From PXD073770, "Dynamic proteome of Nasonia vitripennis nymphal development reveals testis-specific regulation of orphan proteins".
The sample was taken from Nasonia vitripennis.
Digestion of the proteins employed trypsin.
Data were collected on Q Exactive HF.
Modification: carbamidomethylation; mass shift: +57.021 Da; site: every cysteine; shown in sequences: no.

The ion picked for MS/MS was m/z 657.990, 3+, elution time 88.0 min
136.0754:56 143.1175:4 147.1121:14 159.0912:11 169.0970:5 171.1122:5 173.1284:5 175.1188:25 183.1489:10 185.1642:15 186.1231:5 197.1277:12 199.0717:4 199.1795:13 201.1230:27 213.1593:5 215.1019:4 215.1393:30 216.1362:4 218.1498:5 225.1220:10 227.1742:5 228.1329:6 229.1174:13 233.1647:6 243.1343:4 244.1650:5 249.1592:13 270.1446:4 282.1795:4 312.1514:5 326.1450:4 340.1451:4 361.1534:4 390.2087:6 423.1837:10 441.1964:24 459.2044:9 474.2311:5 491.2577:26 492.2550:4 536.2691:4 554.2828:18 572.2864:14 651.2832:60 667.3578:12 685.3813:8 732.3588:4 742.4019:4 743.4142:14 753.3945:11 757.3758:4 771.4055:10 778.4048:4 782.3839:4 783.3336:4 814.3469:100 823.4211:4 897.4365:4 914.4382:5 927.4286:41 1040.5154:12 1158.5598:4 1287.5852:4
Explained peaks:
175.1188  y1 +R
390.2087  y3 +TN
491.2577  y4 +T
651.2832  y5 +C
326.1450  y5++
814.3469  y6 +Y
927.4286  y7 +L
1040.5154  y8 +L
1287.5852  y10 +SC
757.3758  y12++ +IL
243.1343  b2 +EI
459.2044  b4 +DT
572.2864  b5 +I
685.3813  b6 +L
474.2311  y4-NH3
225.1220  b2-H2O
340.1451  b3-H2O
441.1964  b4-H2O
554.2828  b5-H2O
667.3578  b6-H2O
914.4382  b8-H2O
215.1393  a2
173.1284  internal-LS-CO
199.1795  internal-IL-CO
201.1230  internal-LS
227.1742  internal-IL
229.1174  internal-ID
361.1534  internal-LSC
136.0754  Y immonium
Shortlist: {"EIDTILSCLLYCTTNR": "99%"}
Elemental formula: C83H138N22O29S2 | Share of listed intensity explained: 70% | Cleavages seen: 11 of 15 | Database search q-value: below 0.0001 | Protein's organism: Nasonia vitripennis | Precursor neutral mass: 1970.948 Da